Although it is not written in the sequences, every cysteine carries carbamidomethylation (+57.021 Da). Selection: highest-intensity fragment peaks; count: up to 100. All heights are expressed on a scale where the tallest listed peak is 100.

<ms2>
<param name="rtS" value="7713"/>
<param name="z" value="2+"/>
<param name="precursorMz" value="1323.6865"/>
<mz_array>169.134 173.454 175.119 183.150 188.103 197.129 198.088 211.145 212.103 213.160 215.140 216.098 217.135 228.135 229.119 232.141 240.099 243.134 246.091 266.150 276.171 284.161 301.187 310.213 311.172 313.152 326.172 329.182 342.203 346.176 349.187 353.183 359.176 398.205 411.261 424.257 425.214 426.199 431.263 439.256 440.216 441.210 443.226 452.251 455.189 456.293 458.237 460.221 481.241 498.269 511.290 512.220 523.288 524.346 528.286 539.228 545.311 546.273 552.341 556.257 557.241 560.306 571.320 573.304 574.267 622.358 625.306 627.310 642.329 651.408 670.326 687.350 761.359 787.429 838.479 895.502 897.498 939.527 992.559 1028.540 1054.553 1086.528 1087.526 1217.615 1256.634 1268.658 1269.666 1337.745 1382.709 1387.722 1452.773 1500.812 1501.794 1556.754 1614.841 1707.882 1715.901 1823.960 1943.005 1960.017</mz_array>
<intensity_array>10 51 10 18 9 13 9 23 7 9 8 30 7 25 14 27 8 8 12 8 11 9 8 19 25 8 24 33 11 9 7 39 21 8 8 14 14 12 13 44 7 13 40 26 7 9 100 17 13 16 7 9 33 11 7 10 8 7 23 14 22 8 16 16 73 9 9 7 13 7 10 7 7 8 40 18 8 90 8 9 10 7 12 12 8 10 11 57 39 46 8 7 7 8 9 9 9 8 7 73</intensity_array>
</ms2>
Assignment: NTLNMIPFTNIGLYDTPGLIPEGR
Confidence: 99%
Competing matches: none found
Molecular formula: C119H188N30O36S | Calculated mass: 2645.3523 Da | Bonds covered: 17 of 23 | Protein's organism: Fusobacterium nucleatum | Measured neutral mass: 2645.358 Da | Order taken from the database: N1-T2, P7-F8, G12-L13, P17-L19, P21-E22
Peak labels: 175.119 [y1]; 183.150 [int. IP-CO]; 188.103 [a2]; 197.129 [int. TL-H2O]; 198.088 [b2-H2O]; 211.145 [int. IP]; 215.140 [int. TL]; 216.098 [b2]; 228.135 [int. LN]; 232.141 [y2]; 246.091 [int. NM]; 301.187 [a3]; 311.172 [b3-H2O]; 329.182 [b3]; 346.176 [int. PFT]; 359.176 [int. LNM]; 425.214 [b4-H2O]; 426.199 [b4-NH3]; 441.210 [y4-NH3]; 443.226 [b4]; 458.237 [y4]; 460.221 [int. TLNM]; 546.273 [a5]; 556.257 [b5-H2O]; 557.241 [b5-NH3]; 571.320 [y5]; 573.304 [int. PFTNI]; 574.267 [b5]; 670.326 [b6-NH3]; 687.350 [b6]; 838.479 [y8]; 939.527 [y9]; 1028.540 [y19-NH3++]; 1054.553 [y10]; 1217.615 [y11]; 1387.722 [y13]; 1500.812 [y14]; 1614.841 [y15]; 1715.901 [y16]; 1943.005 [y18-NH3]; 1960.017 [y18]

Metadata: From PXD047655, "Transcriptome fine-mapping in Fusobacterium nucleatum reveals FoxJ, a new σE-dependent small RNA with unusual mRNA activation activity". The sample comes from Fusobacterium nucleatum subsp. nucleatum ATCC 23726. Recorded for this sample: strain: ATCC 23726; material: cells; genome: NZ_CP028109.1. The proteins were cleaved with trypsin. Instrument and fragmentation method: Orbitrap Fusion, HCD.